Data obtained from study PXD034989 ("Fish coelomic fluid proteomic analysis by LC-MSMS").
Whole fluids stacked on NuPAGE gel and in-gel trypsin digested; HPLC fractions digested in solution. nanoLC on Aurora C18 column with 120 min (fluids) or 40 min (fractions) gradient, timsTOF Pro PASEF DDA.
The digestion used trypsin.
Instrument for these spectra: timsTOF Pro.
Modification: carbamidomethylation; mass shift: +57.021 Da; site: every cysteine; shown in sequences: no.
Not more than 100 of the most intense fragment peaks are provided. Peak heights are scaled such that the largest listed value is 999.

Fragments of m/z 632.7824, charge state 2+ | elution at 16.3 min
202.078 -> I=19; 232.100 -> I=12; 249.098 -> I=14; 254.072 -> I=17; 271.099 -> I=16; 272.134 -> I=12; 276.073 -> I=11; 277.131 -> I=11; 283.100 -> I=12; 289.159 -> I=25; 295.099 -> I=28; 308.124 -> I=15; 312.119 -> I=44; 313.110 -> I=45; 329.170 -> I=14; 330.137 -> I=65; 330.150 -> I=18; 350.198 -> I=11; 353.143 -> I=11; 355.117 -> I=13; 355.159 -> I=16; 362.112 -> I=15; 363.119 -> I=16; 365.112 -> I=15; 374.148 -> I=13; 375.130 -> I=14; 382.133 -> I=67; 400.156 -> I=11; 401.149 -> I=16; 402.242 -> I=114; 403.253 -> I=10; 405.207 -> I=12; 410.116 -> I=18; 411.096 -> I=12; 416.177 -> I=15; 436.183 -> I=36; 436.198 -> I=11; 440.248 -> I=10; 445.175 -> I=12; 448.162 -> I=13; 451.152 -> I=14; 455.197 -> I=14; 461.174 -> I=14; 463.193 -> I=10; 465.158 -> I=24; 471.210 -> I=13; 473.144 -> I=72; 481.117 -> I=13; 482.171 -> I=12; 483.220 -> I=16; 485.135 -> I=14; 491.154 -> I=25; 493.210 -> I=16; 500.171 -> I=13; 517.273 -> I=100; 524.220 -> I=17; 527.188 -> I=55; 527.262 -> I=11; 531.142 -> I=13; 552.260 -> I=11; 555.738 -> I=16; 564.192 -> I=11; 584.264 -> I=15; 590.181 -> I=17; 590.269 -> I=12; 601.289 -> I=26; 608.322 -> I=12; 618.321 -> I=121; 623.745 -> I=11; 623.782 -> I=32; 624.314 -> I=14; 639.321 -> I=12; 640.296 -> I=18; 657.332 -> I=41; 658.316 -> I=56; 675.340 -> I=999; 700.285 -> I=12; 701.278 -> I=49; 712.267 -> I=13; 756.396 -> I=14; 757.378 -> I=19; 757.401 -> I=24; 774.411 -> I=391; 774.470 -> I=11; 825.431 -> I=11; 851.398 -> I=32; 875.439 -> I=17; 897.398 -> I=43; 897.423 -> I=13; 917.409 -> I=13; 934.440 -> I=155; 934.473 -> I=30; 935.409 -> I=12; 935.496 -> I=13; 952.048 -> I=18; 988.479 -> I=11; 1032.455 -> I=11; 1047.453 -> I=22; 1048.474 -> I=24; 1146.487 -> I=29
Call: ESNCVGTDLNR 99%
Chemical formula: C48H81N17O21S
Precursor error: -0.9 ppm
Matched intensity: 62%
Bonds covered: 8 of 10
Measured neutral mass: 1263.550 Da
Peaks accounted for: 272.134: y2-NH3, 289.159: y2, 313.110: b3-H2O, 329.170: y6-H2O 2+, 362.112: internal SNC, 374.148: internal NCV, 402.242: y3, 473.144: b4-H2O, 491.154: b4, 517.273: y4, 601.289: y5-NH3, 618.321: y5, 623.782: prec-H2O 2+, 657.332: y6-H2O, 658.316: y6-NH3, 675.340: y6, 756.396: y7-H2O, 757.378: y7-NH3, 774.411: y7, 917.409: y8-NH3, 934.440: y8, 1048.474: y9